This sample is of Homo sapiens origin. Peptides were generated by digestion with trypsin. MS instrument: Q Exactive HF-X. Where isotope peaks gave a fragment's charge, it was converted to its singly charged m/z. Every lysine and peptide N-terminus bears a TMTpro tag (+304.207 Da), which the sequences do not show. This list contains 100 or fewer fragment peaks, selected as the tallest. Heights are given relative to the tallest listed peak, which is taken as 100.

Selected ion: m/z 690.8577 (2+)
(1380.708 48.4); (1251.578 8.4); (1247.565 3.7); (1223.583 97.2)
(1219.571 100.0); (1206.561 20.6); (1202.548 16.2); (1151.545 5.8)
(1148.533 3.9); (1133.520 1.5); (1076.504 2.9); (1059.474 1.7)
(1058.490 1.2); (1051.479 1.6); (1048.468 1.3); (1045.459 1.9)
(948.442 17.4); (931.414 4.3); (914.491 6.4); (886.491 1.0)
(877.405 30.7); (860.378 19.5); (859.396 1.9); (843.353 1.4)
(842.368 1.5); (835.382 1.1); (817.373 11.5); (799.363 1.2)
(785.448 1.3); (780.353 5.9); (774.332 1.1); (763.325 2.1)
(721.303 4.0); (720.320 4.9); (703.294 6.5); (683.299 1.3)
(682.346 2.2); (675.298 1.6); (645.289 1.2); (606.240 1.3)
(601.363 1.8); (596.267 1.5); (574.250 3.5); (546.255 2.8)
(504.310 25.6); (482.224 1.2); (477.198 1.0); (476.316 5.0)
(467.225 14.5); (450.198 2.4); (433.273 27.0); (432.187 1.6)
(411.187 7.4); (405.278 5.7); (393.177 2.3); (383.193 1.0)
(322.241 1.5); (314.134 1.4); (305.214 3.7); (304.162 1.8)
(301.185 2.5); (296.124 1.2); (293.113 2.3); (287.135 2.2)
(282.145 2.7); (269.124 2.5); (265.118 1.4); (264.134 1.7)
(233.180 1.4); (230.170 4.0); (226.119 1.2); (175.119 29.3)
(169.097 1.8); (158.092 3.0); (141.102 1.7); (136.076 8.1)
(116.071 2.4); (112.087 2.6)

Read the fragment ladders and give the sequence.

Neutral precursor mass: 1379.701 Da, from m/z 690.8577 at charge 2+.

y series, C-terminal residue first, counted from water plus a proton (19.018):
y1 175.119: +156.101 = R
y2 304.162: +129.043 = E
y3 467.225: +163.063 = Y
y4 596.267: +129.042 = E
y5 683.299: +87.032 = S
y6 780.353: +97.054 = P
y7 877.405: +97.052 = P
y8 948.442: +71.037 = A
Difference between MH+ and the last y ion: 432.27 = Q with the terminal +304.21

Reading the b ions from the N-terminus, with a proton (1.007) as the start:
b1 433.273: +432.266 = Q with the terminal +304.21
b2 504.310: +71.037 = A
b3 601.363: +97.053 = P
b5 785.448: +184.085 = a gap that may be P + S (this step gives no order)
b6 914.491: +129.043 = E
Last b ion to whole peptide (MH+, less water): 448.21 = a gap of unknown composition

The peptide comes out as QAPPSEYER, calculated mass 1379.701 Da.

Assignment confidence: confident, 99%
Ions assigned: y(1) 175.119 | y(2) 304.162 | y(3) 467.225 | y(4) 596.267 | y(5) 683.299 | y(6) 780.353 | y(7) 877.405 | y(8) 948.442 | b(1) 433.273 | b(2) 504.310 | b(3) 601.363 | b(5) 785.448 | b(6) 914.491 | y(1)-NH3 158.092 | y(2)-NH3 287.135 | y(3)-NH3 450.198 | y(6)-NH3 763.325 | y(7)-H2O 859.396 | y(7)-NH3 860.378 | y(8)-NH3 931.414 | a(1) 405.278 | a(2) 476.316 | a(6) 886.491 | parent-NH3 2+ 682.346 | parent 1380.708 | int(PPS-H2O) 264.134 | int(PPS) 282.145 | int(PSE-H2O) 296.124 | int(PSE) 314.134 | int(PPSE) 411.187 | int(PSEY) 477.198 | int(PPSEY) 574.250 | int(PSEYE) 606.240 | int(PPSEYE) 703.294 | immonium R-NH3 112.087 | immonium Y 136.076 | cleaved tag 305.214